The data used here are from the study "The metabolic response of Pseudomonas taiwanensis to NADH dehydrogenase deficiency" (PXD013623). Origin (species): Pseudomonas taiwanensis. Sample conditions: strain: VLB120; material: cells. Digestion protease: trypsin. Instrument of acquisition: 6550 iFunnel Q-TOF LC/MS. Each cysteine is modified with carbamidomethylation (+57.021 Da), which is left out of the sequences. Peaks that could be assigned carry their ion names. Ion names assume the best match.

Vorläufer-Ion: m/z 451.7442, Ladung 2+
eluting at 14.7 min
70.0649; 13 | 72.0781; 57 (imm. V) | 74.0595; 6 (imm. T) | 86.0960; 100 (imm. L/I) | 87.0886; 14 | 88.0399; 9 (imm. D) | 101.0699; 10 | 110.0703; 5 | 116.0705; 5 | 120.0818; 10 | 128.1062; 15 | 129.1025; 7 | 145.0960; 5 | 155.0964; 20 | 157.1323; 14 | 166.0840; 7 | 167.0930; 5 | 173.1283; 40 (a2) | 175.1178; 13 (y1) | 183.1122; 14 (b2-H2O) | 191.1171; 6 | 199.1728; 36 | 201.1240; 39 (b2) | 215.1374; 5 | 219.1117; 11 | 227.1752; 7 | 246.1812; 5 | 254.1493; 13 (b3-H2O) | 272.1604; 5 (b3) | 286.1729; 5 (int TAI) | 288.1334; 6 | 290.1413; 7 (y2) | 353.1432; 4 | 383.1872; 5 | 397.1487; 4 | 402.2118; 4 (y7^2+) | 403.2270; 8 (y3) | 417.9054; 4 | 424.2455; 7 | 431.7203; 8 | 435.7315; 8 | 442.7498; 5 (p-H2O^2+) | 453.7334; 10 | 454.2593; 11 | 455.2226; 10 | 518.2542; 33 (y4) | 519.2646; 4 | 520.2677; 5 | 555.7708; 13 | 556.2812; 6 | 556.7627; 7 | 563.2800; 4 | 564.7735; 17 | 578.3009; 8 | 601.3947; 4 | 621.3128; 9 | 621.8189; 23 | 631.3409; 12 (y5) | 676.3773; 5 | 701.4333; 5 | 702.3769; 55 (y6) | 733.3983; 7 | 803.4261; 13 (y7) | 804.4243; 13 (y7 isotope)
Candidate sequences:
#1 VTAIDLDR, probability 90%
Calculated mass: 901.4869 Da; Share of listed intensity explained: 53%; Cleavages seen: 7 of 7; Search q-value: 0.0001; Protein's organism: Pseudomonas taiwanensis; Stretches of unproven order: none